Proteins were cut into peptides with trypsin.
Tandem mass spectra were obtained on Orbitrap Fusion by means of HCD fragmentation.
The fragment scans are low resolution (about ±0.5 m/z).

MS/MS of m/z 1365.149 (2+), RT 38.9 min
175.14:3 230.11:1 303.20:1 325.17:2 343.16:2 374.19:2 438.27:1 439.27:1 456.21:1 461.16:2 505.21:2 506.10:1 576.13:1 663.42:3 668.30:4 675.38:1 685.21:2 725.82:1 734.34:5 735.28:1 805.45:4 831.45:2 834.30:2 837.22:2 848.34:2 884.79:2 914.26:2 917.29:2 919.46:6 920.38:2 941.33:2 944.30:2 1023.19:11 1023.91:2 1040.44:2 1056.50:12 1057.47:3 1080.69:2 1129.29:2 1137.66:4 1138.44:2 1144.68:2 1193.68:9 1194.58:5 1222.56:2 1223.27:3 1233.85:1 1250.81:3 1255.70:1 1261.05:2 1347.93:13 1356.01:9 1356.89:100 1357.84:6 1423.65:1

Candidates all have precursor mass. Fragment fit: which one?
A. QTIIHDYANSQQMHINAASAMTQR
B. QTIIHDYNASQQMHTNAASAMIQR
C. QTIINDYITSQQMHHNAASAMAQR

C. Matched b and y ions: 11 for A, 12 for B and 24 for C.

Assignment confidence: confident, 99%
Peak assignments:
175.14  y1+
303.20  y2+
343.16  b3+
374.19  y3+
505.21  y4+
663.42  y6+
668.30  b6-NH3+
734.34  y7+
735.28  y7+ isotope
805.45  y8+
884.79  y16++
919.46  y9+
920.38  y9+ isotope
1023.19  y18++
1056.50  y10+
1057.47  y10+ isotope
1137.66  y20++
1193.68  y11+
1194.58  y11+ isotope
1250.81  y22++
1356.01  precursor-H2O++